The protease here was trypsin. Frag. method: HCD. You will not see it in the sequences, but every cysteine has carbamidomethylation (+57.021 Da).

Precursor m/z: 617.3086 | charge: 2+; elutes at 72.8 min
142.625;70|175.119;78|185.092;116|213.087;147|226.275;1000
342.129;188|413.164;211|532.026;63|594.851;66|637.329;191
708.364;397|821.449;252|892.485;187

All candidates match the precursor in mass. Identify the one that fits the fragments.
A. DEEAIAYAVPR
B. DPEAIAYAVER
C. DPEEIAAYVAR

DPEAIAYAVER, candidate B.

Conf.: 99%
Assignments:
  175.12 y1
  185.09 a2
  213.09 b2
  342.13 b3
  413.16 b4
  637.33 y5
  708.36 y6
  821.45 y7
  892.49 y8